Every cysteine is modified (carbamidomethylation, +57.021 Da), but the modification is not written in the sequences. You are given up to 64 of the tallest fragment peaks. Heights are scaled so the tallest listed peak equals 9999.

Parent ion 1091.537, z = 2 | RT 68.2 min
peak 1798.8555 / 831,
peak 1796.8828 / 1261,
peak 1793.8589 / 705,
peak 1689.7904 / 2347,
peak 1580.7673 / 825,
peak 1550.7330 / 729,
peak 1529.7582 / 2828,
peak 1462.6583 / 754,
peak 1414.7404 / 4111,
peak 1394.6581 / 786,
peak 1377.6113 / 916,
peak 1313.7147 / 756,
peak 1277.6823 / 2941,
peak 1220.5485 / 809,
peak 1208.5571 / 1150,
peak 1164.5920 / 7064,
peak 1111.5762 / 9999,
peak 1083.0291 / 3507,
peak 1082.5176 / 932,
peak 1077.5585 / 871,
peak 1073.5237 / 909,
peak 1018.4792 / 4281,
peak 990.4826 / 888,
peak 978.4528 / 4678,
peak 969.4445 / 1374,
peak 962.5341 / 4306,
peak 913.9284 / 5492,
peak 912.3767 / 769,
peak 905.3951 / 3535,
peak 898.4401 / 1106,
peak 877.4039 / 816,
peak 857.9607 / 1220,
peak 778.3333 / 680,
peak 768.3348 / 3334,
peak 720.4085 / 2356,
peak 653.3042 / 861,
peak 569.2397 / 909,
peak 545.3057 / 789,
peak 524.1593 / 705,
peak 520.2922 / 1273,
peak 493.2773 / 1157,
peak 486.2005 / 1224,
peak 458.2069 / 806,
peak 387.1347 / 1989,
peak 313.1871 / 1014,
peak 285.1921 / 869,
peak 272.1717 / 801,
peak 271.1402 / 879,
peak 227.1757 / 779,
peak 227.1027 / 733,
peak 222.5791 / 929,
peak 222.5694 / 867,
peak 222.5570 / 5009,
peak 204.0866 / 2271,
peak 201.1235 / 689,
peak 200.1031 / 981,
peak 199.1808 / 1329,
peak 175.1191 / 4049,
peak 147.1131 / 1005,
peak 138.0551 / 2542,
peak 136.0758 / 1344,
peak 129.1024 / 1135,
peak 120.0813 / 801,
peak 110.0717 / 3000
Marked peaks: y1 (175.1191); y4 (520.2922); y6 (720.4085); y8 (962.5341); y9 (1077.5585); y10 (1164.5920); y11 (1277.6823); y12 (1414.7404); y13 (1529.7582); y14 (1689.7904); y15^2 (913.9284); y16^2 (978.4528); b2 (227.1757); b4 (493.2773); b5 (653.3042); b6 (768.3348); b7 (905.3951); b8 (1018.4792); b10 (1220.5485); b12 (1462.6583); y16-18^2 (969.4445); a2 (199.1808); a7 (877.4039); a8 (990.4826); p-17^2 (1083.0291); int(IS) (201.1235); imm H (110.0717)
Candidates: {"LIEHCDHISDEISIMTLR": 0.99}
Mods: only the fixed ones
Bond coverage: 12 of 17
Species: Homo sapiens
Measured neutral mass: 2181.059 Da
Order taken from the database: E11-I12, S13-I14, M15-L17

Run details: The sample material stems from Homo sapiens. Digestion: trypsin. Tandem mass spectra were obtained by HCD.